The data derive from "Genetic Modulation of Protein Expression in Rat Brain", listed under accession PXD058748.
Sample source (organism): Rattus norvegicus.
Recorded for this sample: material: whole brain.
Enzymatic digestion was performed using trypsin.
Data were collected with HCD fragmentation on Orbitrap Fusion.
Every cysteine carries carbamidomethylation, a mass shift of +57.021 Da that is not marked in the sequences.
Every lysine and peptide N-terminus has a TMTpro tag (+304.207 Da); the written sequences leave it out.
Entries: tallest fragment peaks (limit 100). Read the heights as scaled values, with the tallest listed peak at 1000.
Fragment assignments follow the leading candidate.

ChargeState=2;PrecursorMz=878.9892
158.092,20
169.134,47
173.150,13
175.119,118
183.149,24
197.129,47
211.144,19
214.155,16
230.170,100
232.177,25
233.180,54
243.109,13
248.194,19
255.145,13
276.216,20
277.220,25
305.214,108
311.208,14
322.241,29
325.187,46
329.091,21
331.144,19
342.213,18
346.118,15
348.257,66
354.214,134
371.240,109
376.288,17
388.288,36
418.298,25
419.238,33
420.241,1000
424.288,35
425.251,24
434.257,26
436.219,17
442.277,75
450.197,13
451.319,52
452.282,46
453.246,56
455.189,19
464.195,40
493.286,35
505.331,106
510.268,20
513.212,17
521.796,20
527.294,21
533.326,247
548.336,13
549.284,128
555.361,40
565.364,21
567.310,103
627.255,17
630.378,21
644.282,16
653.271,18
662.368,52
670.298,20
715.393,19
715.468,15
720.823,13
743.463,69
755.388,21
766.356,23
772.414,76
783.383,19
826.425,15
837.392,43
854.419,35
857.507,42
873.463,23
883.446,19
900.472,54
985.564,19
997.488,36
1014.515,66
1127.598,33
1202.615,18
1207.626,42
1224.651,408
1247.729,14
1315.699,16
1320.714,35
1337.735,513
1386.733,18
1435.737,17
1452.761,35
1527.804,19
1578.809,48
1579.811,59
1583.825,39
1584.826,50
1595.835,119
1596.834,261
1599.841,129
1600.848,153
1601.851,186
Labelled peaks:
  175.119 y1 +R
  371.240 y3 +PV
  442.277 y4 +A
  555.361 y5 +L
  715.393 y6 +C
  772.414 y7 +G
  900.472 y8 +Q
  1014.515 y9 +N
  1127.598 y10 +L
  1224.651 y11 +P
  1337.735 y12 +I
  420.241 b1 +D
  533.326 b2 +I
  630.378 b3 +P
  743.463 b4 +L
  857.507 b5 +N
  985.564 b6 +Q
  1202.615 b8 +GC
  1315.699 b9 +L
  1386.733 b10 +A
  158.092 y1-NH3
  354.214 y3-NH3
  425.251 y4-NH3
  755.388 y7-NH3
  883.446 y8-NH3
  997.488 y9-NH3
  1207.626 y11-NH3
  1320.714 y12-NH3
  505.331 a2
  715.468 a4
  169.134 int PV-CO
  183.149 int IP-CO
  197.129 int PV
  211.144 int IP
  243.109 int NQ
  325.187 int PLN
  331.144 int GCL
  346.118 int QGC
  453.246 int PLNQ
  510.268 int PLNQG
  670.298 int PLNQGC
  305.214 intact tag
Ranked matches:
* DIPLNQGCLAPVR, probability 0.99
Modified residues: only the fixed ones
Matched intensity: 60%
Bond coverage: 11 of 12
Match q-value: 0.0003
Order taken from the database: P11-V12